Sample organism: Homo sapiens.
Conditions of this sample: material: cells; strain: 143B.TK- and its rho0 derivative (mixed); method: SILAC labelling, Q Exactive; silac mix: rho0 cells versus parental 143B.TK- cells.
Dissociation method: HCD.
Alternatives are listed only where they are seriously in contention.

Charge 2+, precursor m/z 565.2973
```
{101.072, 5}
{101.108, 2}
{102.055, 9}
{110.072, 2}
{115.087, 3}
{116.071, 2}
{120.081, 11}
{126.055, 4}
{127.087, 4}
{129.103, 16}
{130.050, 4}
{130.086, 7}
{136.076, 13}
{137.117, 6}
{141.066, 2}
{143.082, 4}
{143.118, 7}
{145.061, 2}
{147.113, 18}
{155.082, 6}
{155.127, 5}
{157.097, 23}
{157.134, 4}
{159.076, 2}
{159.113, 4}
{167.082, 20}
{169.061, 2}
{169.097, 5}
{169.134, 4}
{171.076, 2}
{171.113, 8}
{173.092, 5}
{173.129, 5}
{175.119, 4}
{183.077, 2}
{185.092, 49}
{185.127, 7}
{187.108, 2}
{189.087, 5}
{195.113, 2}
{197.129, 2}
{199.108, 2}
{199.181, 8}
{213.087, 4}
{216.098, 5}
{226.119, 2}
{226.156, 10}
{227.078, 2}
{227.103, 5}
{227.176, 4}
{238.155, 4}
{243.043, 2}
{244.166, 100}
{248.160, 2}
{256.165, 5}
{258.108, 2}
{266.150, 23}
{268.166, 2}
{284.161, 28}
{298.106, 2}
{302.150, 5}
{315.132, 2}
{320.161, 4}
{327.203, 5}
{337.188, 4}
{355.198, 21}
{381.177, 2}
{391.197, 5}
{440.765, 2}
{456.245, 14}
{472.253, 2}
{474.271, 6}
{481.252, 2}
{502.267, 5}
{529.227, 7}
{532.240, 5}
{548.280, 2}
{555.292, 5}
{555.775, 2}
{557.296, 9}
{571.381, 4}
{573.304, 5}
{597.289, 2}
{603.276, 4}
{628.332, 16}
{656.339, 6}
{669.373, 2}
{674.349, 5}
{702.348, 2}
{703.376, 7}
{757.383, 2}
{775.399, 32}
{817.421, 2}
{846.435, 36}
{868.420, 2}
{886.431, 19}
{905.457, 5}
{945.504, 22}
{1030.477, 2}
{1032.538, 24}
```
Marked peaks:
  101.108 imm. K
  120.081 imm. F
  129.103 y1-H2O
  130.086 y1-NH3
  143.118 int. VA-CO
  147.113 y1
  155.082 int. AT-H2O
  157.097 a2
  159.113 int. SV-CO
  167.082 b2-H2O
  169.097 int. SV-H2O
  171.113 int. VA
  173.092 int. AT
  185.092 b2
  187.108 int. SV
  199.108 int. TP
  213.087 int. PD
  226.156 y2-H2O
  244.166 y2
  256.165 a3
  266.150 b3-H2O
  284.161 b3
  302.150 int. FAT-H2O
  320.161 int. FAT
  327.203 a4
  337.188 b4-H2O
  355.198 b4
  391.197 int. AFAT
  456.245 y4
  474.271 a5
  502.267 b5
  555.292 b6-H2O
  557.296 y5
  573.304 b6
  628.332 y6
  656.339 b7-H2O
  674.349 b7
  757.383 y7-H2O
  775.399 y7
  846.435 y8
  868.420 b9-H2O
  886.431 b9
  945.504 y9
  1032.538 y10
ID: PSVAFATPDPK
Certainty: 99%
Elemental formula: C52H80N12O16; Monoisotopic mass: 1128.5815 Da; Bond coverage: 9 of 10; From protein: Retinoic acid-induced protein 1 (RAI1, Q7Z5J4); Protein positions: 690-700; Observed mass: 1128.580 Da; Stretches of unproven order: P8-D9